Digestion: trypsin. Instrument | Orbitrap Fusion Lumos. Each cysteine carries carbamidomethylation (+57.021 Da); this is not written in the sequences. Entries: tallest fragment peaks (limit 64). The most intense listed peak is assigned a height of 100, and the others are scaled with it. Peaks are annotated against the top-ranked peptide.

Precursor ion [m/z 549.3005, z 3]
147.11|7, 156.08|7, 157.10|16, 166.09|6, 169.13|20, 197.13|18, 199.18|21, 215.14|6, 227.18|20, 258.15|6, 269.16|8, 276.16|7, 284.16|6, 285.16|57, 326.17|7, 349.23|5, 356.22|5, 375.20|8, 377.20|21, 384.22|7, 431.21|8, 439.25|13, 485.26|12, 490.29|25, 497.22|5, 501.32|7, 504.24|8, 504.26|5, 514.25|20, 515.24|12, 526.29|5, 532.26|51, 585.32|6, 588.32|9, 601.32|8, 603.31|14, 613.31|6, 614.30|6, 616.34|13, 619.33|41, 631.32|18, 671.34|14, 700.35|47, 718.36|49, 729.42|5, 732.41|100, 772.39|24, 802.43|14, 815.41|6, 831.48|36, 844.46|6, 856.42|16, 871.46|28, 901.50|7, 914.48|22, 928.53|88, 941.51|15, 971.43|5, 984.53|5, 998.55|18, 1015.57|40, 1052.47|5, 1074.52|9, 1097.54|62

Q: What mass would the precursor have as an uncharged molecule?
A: 1644.880 Da, which is the difference m/z − 1.00728 multiplied by 3.

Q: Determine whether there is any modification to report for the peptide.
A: None to report.

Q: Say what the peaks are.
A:
m/z 147.11: y1
m/z 169.13: int(PV-28)
m/z 197.13: int(PV)
m/z 215.14: int(LT)
m/z 258.15: y2-18
m/z 276.16: y2
m/z 284.16: int(VSP)
m/z 377.20: y3
m/z 431.21: b4
m/z 439.25: int(PVIE)
m/z 490.29: y4
m/z 504.26: a5
m/z 514.25: b5-18
m/z 532.26: b5
m/z 601.32: y5-18
m/z 613.31: b6-18
m/z 614.30: b6-17
m/z 619.33: y5
m/z 631.32: b6
m/z 700.35: b7-18
m/z 718.36: b7
m/z 732.41: y6
m/z 815.41: b8
m/z 831.48: y7
m/z 914.48: b9
m/z 928.53: y8
m/z 1015.57: y9

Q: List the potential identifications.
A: KMGNTVSPVIELTEK, 0.99